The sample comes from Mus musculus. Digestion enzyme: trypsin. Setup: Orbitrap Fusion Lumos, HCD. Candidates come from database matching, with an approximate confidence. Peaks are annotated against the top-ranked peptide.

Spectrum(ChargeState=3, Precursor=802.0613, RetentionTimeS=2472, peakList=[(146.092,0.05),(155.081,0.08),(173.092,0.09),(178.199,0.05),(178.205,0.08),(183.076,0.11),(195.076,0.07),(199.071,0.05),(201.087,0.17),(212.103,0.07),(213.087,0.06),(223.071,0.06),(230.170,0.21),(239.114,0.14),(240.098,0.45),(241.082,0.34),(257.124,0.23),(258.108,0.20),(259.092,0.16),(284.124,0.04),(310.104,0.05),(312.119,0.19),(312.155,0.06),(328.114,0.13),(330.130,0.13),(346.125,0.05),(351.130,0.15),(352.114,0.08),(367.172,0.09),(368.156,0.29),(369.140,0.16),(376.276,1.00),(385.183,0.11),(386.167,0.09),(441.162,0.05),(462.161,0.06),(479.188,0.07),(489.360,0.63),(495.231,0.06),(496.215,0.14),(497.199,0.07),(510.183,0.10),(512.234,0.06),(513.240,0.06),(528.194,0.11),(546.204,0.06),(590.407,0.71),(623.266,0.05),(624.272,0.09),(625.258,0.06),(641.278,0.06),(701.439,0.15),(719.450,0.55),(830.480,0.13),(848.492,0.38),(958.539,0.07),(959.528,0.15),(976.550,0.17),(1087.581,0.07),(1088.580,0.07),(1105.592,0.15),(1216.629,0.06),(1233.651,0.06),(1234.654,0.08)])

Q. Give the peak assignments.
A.
* 376.276 = y1
* 489.360 = y2
* 590.407 = y3
* 719.450 = y4
* 848.492 = y5
* 976.550 = y6
* 1105.592 = y7
* 1233.651 = y8
* 201.087 = b2
* 330.130 = b3
* 546.204 = b5
* 701.439 = y4-H2O
* 830.480 = y5-H2O
* 958.539 = y6-H2O
* 959.528 = y6-NH3
* 1087.581 = y7-H2O
* 1216.629 = y8-NH3
* 183.076 = b2-H2O
* 312.119 = b3-H2O
* 441.162 = b4-H2O
* 528.194 = b5-H2O
* 641.278 = b6-H2O
* 173.092 = a2
* 240.098 = int(QE-H2O)
* 241.082 = int(EE-H2O)
* 257.124 = int(QQ)
* 258.108 = int(QE)
* 259.092 = int(EE)
* 328.114 = int(EES-H2O)
* 346.125 = int(EES)
* 368.156 = int(QQE-H2O)
* 385.183 = int(QQQ)
* 386.167 = int(QQE)
* 513.240 = int(QQQQ)
* 230.170 = intact tag
* 1088.580 = y7-H2O 13C
* 1234.654 = y8 13C

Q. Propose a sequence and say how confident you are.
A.
  EAEESLQQQQQEQEETLK[TMT6plex]	firm